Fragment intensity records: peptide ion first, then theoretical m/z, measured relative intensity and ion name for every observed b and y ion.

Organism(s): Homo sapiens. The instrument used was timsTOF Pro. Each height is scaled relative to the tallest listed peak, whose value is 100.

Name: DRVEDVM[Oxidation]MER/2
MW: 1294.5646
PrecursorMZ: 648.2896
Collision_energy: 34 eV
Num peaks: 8
582.237 84 y4
615.273 100 b5
681.306 71 y5
714.342 79 b6
861.377 56 b7
925.375 58 y7
1024.444 45 y8
1121.460 39 b9

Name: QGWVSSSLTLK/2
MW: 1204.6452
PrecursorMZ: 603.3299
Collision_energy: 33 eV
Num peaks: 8
260.197 100 y2
372.167 20 b3
561.361 66 y5
648.393 89 y6
735.425 81 y7
834.493 25 y8
1020.572 42 y9
1077.594 90 y10

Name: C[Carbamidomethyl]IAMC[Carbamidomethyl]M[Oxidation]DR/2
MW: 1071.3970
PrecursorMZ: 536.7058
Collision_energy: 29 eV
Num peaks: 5
437.181 67 y3
597.212 100 y4
728.252 78 y5
799.290 92 y6
912.374 63 y7

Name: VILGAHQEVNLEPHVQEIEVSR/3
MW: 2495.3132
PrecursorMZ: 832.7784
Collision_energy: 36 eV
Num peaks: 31
361.219 57 y3
383.265 69 b4
531.291 54 b10 2+
548.791 55 y9 2+
591.361 25 b6
597.317 93 y10 2+
603.346 59 y5
652.354 56 b12 2+
661.839 62 y11 2+
719.420 35 b7
732.389 27 y6
769.410 49 b14 2+
775.402 79 y13 2+
818.944 46 b15 2+
848.462 31 b8
860.447 49 y7
882.973 54 b16 2+
947.531 37 b9
953.487 64 y16 2+
959.516 100 y8
1004.037 29 b18 2+
1022.016 54 y17 2+
1061.574 60 b10
1086.046 46 y19 2+
1096.575 35 y9
1142.588 61 y20 2+
1174.658 17 b11
1193.627 58 y10
1199.130 48 y21 2+
1303.700 36 b12
1322.670 17 y11

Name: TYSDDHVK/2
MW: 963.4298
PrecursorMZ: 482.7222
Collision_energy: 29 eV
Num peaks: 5
383.240 55 y3
498.267 57 y4
613.294 43 y5
700.326 100 y6
863.389 9 y7